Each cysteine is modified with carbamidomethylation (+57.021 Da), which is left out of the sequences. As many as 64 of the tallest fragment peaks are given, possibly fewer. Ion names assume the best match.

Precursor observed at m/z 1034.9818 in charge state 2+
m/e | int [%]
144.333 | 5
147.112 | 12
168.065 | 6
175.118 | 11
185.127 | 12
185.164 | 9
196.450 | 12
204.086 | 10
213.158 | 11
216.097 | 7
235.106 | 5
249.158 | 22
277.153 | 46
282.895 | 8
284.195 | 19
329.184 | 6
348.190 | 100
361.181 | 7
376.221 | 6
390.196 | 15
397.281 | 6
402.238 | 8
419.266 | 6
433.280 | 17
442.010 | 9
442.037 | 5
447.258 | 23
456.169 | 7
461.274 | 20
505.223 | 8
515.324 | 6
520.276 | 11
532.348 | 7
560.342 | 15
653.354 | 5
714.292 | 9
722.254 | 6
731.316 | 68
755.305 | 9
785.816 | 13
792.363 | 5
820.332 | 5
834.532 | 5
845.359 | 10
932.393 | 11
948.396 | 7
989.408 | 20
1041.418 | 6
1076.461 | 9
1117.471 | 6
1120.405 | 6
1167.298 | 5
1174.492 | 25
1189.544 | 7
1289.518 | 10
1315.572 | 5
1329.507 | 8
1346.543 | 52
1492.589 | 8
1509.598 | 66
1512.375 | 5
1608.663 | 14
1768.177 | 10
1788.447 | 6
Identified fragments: 147.112 is y1 +K, 390.196 is y3 +NE, 505.223 is y4 +D, 731.316 is y6 +PE, 845.359 is y7 +N, 932.393 is y8 +S, 989.408 is y9 +G, 1117.471 is y10 +Q, 1174.492 is y11 +G, 1289.518 is y12 +D, 1346.543 is y13 +G, 1509.598 is y14 +Y, 755.305 is y14++, 1608.663 is y15 +V, 277.153 is b2 +LY, 348.190 is b3 +A, 461.274 is b4 +L, 560.342 is b5 +V, 714.292 is y6-NH3, 1329.507 is y13-NH3, 249.158 is a2, 433.280 is a4, 532.348 is a5, 185.127 is internal-AL, 185.164 is internal-LV-CO, 213.158 is internal-LV, 235.106 is internal-YA, 284.195 is internal-ALV, 376.221 is internal-LVY, 447.258 is internal-YALV, 456.169 is internal-NPED
Plausible peptides: {"LYALVYGDGQGSNPEDNEK": 0.99}
Modifications: none
Molecular formula: C89H133N23O34
Error: +5.1 ppm
Matched intensity: 74%
Cleavages seen: 15 of 18
From protein: Tetratricopeptide repeat protein 27 (TTC27, A0A671V743)
Order not fixed by the main ion series: L1-Y2, P14-E15, N17-E18

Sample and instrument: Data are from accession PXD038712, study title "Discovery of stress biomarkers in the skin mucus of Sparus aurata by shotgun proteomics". Source species: Sparus aurata. Sample details: material: skin mucus; treatment: hypoxia. Proteins were subjected to digestion with trypsin. The mass spectrometer was Q Exactive.